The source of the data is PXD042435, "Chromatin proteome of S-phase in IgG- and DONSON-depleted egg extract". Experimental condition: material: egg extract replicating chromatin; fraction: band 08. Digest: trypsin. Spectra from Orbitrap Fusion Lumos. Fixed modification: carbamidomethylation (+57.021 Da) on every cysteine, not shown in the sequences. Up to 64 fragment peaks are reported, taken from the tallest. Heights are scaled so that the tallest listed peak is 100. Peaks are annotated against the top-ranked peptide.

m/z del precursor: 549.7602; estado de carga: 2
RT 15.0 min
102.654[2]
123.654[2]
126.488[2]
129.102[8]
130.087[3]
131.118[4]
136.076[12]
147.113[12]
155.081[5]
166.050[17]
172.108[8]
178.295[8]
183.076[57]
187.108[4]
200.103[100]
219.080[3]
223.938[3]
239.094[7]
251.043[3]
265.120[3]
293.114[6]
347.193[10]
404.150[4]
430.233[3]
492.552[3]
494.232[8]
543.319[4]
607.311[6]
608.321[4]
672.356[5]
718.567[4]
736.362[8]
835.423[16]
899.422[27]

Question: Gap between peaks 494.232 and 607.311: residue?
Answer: The two peaks differ by 113.079; this matches leucine or isoleucine (L/I), residue mass 113.084.

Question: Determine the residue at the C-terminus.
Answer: Lysine (K)

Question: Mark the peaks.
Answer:
147.113	y1
347.193	y3
494.232	y4
607.311	y5
736.362	y6
899.422	y7
200.103	b2
129.102	y1-H2O
130.087	y1-NH3
430.233	y4-CH4SO
672.356	y6-CH4SO
835.423	y7-CH4SO
183.076	b2-NH3
172.108	a2
219.080	int. M(+15.99)A
265.120	int. YE-CO
293.114	int. YE
136.076	imm Y

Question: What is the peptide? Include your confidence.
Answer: AQYELM(+15.99)AEK
Match confidence: high, 99%
Alternative assignments: nothing close

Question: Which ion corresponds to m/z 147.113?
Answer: Identity of m/z 147.113: y1 - the last residue (K), charge 1+.